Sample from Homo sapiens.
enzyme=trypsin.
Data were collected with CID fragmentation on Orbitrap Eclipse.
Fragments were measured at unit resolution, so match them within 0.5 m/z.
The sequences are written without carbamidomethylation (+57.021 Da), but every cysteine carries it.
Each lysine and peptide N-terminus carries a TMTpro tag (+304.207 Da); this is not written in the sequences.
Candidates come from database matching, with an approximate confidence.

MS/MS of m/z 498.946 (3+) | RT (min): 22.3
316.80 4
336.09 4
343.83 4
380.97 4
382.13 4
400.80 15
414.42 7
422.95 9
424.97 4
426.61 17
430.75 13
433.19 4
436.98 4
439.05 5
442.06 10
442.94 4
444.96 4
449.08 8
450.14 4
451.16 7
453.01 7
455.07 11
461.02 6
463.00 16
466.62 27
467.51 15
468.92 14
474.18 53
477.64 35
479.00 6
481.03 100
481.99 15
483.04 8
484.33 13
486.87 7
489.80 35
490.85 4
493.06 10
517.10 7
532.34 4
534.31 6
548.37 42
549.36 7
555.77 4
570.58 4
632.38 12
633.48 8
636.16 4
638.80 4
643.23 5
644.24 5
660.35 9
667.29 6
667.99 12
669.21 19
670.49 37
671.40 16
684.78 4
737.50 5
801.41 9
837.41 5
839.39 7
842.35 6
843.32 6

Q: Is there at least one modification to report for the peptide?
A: Yes - oxidation on M6.

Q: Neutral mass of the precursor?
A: Computed: 1493.816 Da. Method: (m/z − 1.00728) × 3.

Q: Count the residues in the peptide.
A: 8 amino acid residues.

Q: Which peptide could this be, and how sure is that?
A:
#1 GTAHEM[Oxidation]PK - 0.95

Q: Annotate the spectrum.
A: y2 = 548.37, y5 2+ = 481.03, b3 = 534.31, b5 2+ = 400.80, b6 2+ = 474.18, parent-H2O 3+ = 493.06, y2 isotope = 549.36